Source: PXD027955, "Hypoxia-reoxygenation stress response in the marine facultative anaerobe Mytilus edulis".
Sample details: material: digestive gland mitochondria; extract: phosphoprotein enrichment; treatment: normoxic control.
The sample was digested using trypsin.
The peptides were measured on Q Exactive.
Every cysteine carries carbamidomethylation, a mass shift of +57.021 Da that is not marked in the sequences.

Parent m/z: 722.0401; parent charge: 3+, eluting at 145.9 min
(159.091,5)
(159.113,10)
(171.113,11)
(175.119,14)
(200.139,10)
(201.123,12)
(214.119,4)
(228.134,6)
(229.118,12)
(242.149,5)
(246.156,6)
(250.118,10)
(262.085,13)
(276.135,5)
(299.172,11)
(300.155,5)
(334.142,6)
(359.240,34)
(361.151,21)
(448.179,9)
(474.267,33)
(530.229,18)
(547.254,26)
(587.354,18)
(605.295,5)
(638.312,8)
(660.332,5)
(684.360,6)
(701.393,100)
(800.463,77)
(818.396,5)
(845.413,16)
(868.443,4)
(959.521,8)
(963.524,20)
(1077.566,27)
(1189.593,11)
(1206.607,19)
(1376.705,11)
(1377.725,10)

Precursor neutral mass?
Neutral mass: 2163.098 Da; formula: (m/z − 1.00728) × 3.

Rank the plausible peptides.
#1 SVM(ox)NVLQGLENYVNIDIAR, probability 99%

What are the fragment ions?
mz,ion
175.12,y1
246.16,y2
359.24,y3
474.27,y4
587.35,y5
701.39,y6
800.46,y7
963.52,y8
1077.57,y9
1206.61,y10
1376.71,y12
334.14,b3
448.18,b4
547.25,b5
660.33,b6
845.41,b8
684.36,y6-NH3
1189.59,y10-NH3
530.23,b5-NH3
159.11,a2
171.11,int GL
200.14,int NI-CO
201.12,int ID-CO
214.12,int NV
228.13,int NI
229.12,int ID
242.15,int LQ
262.09,int M(ox)N
299.17,int LQG
300.16,int GLE
361.15,int VM(ox)N

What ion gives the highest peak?
The peak at m/z 701.393 is y6: the last 6 residues (NIDIAR), charge 1+.

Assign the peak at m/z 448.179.
Ion b4 is the peak at m/z 448.179: the first 4 residues (SVMN), charge 1+.